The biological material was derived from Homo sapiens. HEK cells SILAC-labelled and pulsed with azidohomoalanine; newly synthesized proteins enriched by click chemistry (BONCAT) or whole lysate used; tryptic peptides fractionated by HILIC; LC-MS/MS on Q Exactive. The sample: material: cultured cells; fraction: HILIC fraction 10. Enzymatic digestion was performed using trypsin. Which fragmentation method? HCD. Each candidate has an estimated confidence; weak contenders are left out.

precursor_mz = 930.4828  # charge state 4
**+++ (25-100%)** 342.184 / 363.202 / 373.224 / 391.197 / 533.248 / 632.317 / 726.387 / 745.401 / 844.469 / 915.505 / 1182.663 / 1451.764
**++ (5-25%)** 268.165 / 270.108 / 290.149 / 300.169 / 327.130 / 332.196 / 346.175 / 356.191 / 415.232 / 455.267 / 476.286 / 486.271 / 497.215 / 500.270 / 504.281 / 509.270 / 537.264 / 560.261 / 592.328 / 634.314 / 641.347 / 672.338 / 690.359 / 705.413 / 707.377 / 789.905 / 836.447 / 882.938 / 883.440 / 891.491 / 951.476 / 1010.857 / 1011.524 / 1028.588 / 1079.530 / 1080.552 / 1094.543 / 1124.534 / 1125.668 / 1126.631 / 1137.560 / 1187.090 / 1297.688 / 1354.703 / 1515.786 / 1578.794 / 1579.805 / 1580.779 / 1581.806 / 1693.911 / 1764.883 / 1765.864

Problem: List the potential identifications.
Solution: TAAFIWPMLIHIMDQKELEPGDGPIAVIVC(cam)PTR (confidence 0.99)

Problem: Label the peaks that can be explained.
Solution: 533.248: y4, 632.317: y5, 745.401: y6, 844.469: y7, 915.505: y8, 1028.588: y9, 1182.663: y11, 1297.688: y12, 1354.703: y13, 1451.764: y14, 726.387: y14^2, 391.197: b4, 504.281: b5, 690.359: b6, 641.347: b11^2, 356.191: y3-NH3, 486.271: b5-H2O, 363.202: a4, 476.286: a5, 268.165: int. GPI, 270.108: int. PGD, 290.149: int. AAF, 300.169: int. IW, 327.130: int. PGDG, 332.196: int. AFI, 342.184: int. PML, 455.267: int. PMLI, 497.215: int. HIMD, 500.270: int. KELE, 537.264: int. PGDGPI, 592.328: int. PMLIH, 705.413: int. PMLIHI

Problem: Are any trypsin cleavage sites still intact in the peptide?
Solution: Yes: after K16 (1 in all).

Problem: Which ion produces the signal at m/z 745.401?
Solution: m/z 745.401 is labelled y6, which refers to the last 6 residues (IVCPTR), charge 1+.

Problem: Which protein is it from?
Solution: ATP-dependent RNA helicase DDX42 (DDX42, Q86XP3), residues 304 to 336.